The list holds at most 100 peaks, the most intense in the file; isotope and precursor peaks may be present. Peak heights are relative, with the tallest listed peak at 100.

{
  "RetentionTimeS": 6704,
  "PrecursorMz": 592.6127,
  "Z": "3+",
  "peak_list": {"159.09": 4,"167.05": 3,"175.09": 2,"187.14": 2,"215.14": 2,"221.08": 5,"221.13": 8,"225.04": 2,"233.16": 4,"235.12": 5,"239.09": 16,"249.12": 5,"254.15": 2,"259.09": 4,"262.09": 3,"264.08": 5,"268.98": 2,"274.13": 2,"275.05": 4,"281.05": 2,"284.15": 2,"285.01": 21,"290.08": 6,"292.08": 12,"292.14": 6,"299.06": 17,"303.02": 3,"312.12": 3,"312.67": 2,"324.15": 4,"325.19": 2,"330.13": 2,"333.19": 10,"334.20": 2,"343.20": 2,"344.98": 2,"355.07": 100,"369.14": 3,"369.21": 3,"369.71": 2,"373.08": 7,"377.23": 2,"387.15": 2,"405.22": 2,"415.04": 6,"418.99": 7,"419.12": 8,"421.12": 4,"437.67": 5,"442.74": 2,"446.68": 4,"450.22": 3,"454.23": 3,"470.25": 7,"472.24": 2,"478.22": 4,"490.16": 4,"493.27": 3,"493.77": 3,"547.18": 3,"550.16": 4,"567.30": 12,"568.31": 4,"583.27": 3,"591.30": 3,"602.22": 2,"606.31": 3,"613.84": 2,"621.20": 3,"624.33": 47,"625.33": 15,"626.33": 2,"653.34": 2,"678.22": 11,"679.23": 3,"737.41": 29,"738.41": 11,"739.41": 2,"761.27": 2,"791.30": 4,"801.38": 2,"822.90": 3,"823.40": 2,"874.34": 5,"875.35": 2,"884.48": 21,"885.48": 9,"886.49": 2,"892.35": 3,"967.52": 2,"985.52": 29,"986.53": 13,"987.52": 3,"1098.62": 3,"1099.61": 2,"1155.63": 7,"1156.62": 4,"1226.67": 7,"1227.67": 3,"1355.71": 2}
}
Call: MC[Carbamidomethyl]EEAGITFIGPHWK (confident, 99%)
Modified residues: carbamidomethylation on C2
Matched intensity: 60%
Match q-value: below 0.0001
Protein's organism: Aquifex aeolicus
Neutral mass: 1774.816 Da
Stretches of unproven order: W14-K15
Identified fragments:
333.19: y2
470.25: y3
567.30: y4
284.15: y4++
624.33: y5
312.67: y5++
737.41: y6
369.21: y6++
884.48: y7
442.74: y7++
985.52: y8
493.27: y8++
1098.62: y9
1155.63: y10
1226.67: y11
613.84: y11++
1355.71: y12
822.90: y14++
292.08: b2
421.12: b3
550.16: b4
621.20: b5
678.22: b6
791.30: b7
892.35: b8
967.52: y8-H2O
874.34: b8-H2O
264.08: a2
187.14: int IT-CO
215.14: int IT
221.13: int TF-CO
235.12: int PH
249.12: int TF
259.09: int EE
262.09: int C[Carbamidomethyl]E-CO
290.08: int C[Carbamidomethyl]E
292.14: int GPH
324.15: int HW
343.20: int AGIT
387.15: int EEAG
405.22: int IGPH
419.12: int C[Carbamidomethyl]EE
478.22: int GPHW
490.16: int C[Carbamidomethyl]EEA
159.09: imm(W)
334.20: y2 M+1
369.71: y6++ M+1
493.77: y8++ M+1
568.31: y4 M+1
625.33: y5 M+1
626.33: y5 M+2
679.23: b6 M+1
738.41: y6 M+1
739.41: y6 M+2
823.40: y14++ M+1
885.48: y7 M+1
886.49: y7 M+2
986.53: y8 M+1
987.52: y8 M+2
1099.61: y9 M+1
1227.67: y11 M+1

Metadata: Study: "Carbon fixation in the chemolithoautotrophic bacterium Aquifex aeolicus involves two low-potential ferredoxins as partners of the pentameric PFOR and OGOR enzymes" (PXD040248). The material is from Aquifex aeolicus. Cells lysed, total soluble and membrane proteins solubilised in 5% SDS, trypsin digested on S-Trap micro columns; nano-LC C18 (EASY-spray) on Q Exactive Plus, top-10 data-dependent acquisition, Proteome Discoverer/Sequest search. Sample conditions: strain: VF5; material: cells; medium: SME mineral medium with H2/CO2 and thiosulfate; time: late exponential phase; extract: soluble fraction. For digestion, trypsin was used. The technique used to fragment the peptides was HCD.